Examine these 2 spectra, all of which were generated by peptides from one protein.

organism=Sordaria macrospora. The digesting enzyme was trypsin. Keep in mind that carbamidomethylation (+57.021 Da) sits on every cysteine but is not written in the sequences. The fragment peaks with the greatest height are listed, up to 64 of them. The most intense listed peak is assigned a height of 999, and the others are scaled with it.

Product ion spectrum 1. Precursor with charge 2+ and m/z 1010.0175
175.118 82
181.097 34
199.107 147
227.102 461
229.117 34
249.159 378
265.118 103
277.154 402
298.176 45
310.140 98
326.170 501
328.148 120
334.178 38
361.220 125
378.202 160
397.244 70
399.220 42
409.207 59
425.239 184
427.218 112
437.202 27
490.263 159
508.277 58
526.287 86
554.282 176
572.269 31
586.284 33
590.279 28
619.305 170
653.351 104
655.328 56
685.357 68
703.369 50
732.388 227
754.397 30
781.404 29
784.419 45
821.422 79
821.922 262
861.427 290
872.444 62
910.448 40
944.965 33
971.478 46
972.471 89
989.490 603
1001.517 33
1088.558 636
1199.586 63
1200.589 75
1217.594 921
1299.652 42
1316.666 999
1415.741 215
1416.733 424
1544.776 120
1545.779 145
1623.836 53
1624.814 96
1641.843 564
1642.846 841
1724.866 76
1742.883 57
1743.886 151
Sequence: IYTPEVVEVQELEESVR
Confidence: confident, 99%
Peak annotations:
- 175.118: y(1)
- 361.220: y(3)
- 490.263: y(4)
- 619.305: y(5)
- 732.388: y(6)
- 861.427: y(7)
- 989.490: y(8)
- 1088.558: y(9)
- 1217.594: y(10)
- 1316.666: y(11)
- 1415.741: y(12)
- 1544.776: y(13)
- 1641.843: y(14)
- 821.422: y(14)++
- 1742.883: y(15)
- 277.154: b(2)
- 378.202: b(3)
- 703.369: b(6)
- 971.478: y(8)-H2O
- 972.471: y(8)-NH3
- 1199.586: y(10)-H2O
- 1200.589: y(10)-NH3
- 1299.652: y(11)-NH3
- 1623.836: y(14)-H2O
- 1624.814: y(14)-NH3
- 1724.866: y(15)-H2O
- 944.965: y(16)-NH3++
- 586.284: b(5)-H2O
- 685.357: b(6)-H2O
- 784.419: b(7)-H2O
- 249.159: a(2)
- 1001.517: precursor-NH3++
- 181.097: int TP-H2O
- 199.107: int TP
- 227.102: int PE
- 229.117: int EV
- 265.118: int YT
- 310.140: int TPE-H2O
- 326.170: int PEV
- 328.148: int TPE
- 425.239: int PEVV
- 427.218: int TPEV
- 554.282: int PEVVE
- 653.351: int PEVVEV
- 1545.779: y(13) M+1
- 1642.846: y(14) M+1

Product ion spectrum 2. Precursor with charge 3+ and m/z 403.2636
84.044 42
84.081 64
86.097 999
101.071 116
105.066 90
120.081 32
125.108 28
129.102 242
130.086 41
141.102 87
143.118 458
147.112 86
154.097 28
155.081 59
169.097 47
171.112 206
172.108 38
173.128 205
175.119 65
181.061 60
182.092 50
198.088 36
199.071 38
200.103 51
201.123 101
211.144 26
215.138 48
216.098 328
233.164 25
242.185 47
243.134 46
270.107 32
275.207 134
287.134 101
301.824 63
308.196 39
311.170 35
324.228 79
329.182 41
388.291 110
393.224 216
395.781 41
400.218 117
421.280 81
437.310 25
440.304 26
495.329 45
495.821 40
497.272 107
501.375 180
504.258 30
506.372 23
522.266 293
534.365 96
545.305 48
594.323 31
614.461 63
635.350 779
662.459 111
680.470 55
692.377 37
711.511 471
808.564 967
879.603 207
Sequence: LSQAPPLLIKK
Confidence: confident, 99%
Peak annotations:
- 147.112: y(1)
- 275.207: y(2)
- 388.291: y(3)
- 501.375: y(4)
- 614.461: y(5)
- 711.511: y(6)
- 808.564: y(7)
- 879.603: y(8)
- 440.304: y(8)++
- 201.123: b(2)
- 329.182: b(3)
- 400.218: b(4)
- 497.272: b(5)
- 594.323: b(6)
- 129.102: y(1)-H2O
- 130.086: y(1)-NH3
- 495.821: y(9)-NH3++
- 311.170: b(3)-H2O
- 173.128: a(2)
- 141.102: int AP-CO
- 169.097: int AP
- 172.108: int QA-CO
- 198.088: int SQ-H2O
- 200.103: int QA
- 211.144: int PL
- 216.098: int SQ
- 242.185: int IK
- 287.134: int SQA
- 308.196: int PPL
- 324.228: int PLL
- 421.280: int PPLL
- 437.310: int PLLI
- 534.365: int PPLLI
- 662.459: int PPLLIK
- 84.044: Q-NH3 immonium
- 84.081: K-NH3 immonium
- 86.097: L/I immonium
- 101.071: Q immonium

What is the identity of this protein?
Deoxyuridine 5'-triphosphate nucleotidohydrolase (SMACR_04883, A0A8S8ZXY1).

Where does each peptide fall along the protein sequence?
LSQAPPLLIKK (80-90), IYTPEVVEVQELEESVR (186-202).

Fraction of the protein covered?
28/217 residues (13%).